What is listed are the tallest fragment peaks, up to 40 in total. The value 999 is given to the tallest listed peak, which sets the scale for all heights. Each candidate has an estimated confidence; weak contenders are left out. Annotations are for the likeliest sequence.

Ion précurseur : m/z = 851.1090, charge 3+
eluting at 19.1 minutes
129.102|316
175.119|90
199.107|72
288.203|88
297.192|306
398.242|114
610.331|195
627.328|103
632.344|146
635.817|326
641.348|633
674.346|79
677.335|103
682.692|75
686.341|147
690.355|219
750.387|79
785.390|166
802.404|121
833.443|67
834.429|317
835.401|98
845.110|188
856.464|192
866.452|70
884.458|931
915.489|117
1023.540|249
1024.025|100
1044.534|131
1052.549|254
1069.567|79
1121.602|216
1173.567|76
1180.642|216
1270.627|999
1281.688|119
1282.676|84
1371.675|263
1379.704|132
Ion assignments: 175.12 y1 | 199.11 TP internal | 288.20 y2 | 297.19 PAK internal | 398.24 PAKT internal | 632.34 b13-H2O^2 | 635.82 y10^2 | 641.35 b13^2 | 674.35 y5 | 677.34 y11-H2O^2 | 686.34 y11^2 | 750.39 y12^2 | 785.39 b8 | 802.40 y6 | 834.43 y14^2 | 845.11 precursor-H2O^3 | 856.46 a9 | 866.45 b9-H2O | 884.46 b9 | 915.49 y7 | 1044.53 y8 | 1052.55 b11 | 1173.57 y9 | 1180.64 b12 | 1270.63 y10 | 1281.69 b13 | 1371.68 y11
Assignment: AAARQEASVPAKTPEELQQEELR - almost certain, 99%
PTMs: none | Chemical formula: C107H179N33O39 | Mass error: +0.5 ppm | Bonds covered: 12 of 22 | Source protein: Protein-export membrane protein SecG (Amuc_0746, B2UQ47) | Order taken from the database: A1-S8, P10-A11, Q19-E21

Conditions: The biological material was derived from Akkermansia muciniphila ATCC BAA-835. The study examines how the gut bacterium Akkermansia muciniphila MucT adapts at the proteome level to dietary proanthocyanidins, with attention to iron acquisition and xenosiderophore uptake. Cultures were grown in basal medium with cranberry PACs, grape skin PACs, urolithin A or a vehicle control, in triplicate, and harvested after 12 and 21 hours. The proteins had been digested by trypsin. Spectra were recorded on Orbitrap Exploris 480 using HCD fragmentation.